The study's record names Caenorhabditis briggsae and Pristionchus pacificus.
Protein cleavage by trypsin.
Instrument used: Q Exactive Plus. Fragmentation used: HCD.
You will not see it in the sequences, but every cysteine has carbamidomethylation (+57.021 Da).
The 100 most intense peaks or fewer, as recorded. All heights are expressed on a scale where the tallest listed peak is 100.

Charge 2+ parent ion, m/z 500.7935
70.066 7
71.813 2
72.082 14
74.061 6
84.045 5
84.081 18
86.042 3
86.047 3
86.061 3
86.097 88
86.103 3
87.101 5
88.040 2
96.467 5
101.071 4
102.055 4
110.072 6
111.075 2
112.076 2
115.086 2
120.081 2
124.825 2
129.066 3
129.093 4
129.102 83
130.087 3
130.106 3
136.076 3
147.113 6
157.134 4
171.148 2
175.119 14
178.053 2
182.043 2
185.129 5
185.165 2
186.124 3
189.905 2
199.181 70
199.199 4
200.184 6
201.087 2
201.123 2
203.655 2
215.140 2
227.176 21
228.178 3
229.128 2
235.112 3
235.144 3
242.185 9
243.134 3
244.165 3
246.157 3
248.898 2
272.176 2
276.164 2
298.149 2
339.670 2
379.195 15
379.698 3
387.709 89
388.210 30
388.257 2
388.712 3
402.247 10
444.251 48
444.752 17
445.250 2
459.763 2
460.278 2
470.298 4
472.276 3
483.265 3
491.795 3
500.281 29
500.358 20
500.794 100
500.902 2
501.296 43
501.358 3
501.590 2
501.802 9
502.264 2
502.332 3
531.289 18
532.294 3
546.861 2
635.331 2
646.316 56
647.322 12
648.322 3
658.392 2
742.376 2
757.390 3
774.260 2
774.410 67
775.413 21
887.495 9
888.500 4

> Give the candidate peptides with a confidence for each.
ILKDEGVAR
Confidence: secure
Other candidates: none

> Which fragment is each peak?
72.082 = imm(V), 84.045 = imm(E-H2O), 84.081 = imm(K-NH3), 86.097 = imm(L/I), 87.101 = imm(L/I)+i, 88.040 = imm(D), 102.055 = imm(E), 175.119 = y1, 199.181 = a2, 200.184 = a2+i, 227.176 = b2, 228.178 = b2+i, 229.128 = y2-NH3, 242.185 = internal-LK, 246.157 = y2, 379.195 = y7-NH3(2+), 379.698 = y7-NH3(2+)+i, 387.709 = y7(2+), 388.210 = y7(2+)+i, 388.712 = y7(2+)+2i, 402.247 = y4, 444.251 = y8(2+), 444.752 = y8(2+)+i, 445.250 = y8(2+)+2i, 470.298 = b4, 500.794 = precursor(2+), 501.296 = precursor(2+)+i, 501.802 = precursor(2+)+2i, 531.289 = y5, 532.294 = y5+i, 646.316 = y6, 647.322 = y6+i, 648.322 = y6+2i, 757.390 = y7-NH3, 774.410 = y7, 775.413 = y7+i, 887.495 = y8, 888.500 = y8+i

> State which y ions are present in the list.
y1, y2, y4, y5, y6, y7 and y8.